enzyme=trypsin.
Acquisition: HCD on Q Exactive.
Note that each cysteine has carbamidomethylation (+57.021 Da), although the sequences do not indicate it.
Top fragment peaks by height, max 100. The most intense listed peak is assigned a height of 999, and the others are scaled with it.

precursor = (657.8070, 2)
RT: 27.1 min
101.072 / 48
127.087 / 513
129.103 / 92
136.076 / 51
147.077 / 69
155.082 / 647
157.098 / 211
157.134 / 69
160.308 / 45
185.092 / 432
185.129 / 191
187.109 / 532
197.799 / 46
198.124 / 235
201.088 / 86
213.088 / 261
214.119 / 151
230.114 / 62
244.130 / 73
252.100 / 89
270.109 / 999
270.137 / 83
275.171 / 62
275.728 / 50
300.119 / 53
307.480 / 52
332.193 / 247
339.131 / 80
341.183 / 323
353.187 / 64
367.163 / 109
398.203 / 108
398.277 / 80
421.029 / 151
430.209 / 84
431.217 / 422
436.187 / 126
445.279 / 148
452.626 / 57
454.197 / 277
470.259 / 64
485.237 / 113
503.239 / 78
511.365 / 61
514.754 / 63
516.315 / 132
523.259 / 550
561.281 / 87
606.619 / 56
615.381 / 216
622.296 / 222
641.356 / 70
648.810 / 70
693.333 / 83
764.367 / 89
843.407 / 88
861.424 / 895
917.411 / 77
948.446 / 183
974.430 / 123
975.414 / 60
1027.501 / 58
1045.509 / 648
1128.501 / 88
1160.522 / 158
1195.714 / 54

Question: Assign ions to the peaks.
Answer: 127.087 a2 | 155.082 b2 | 157.098 internal PS-CO | 185.092 internal PS | 187.109 y2 | 213.088 internal PD | 244.130 y3 | 252.100 b3-H2O | 270.109 b3 | 300.119 internal DPS | 341.183 y4 | 367.163 b4 | 398.203 y5 | 431.217 y10++ | 436.187 b5-H2O | 454.197 b5 | 485.237 y6 | 523.259 y12++ | 561.281 internal PSPAAH | 622.296 y7 | 648.810 precursor-H2O++ | 764.367 y9 | 843.407 y10-H2O | 861.424 y10 | 917.411 b10 | 948.446 y11 | 974.430 b11 | 1027.501 y12-H2O | 1045.509 y12 | 1128.501 b13 | 1160.522 y13

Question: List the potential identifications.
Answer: GPDPSPAAHSGPGPA [99%]

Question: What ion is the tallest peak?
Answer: The annotation at m/z 270.109 is b3, which stands for the first 3 residues (GPD), charge 1+.

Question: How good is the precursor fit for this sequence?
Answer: Calculated m/z 657.8073 implies an error of -0.4 ppm.

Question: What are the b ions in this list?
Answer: b2, b3, b4, b5, b10, b11 and b13.

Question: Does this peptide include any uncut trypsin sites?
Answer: No.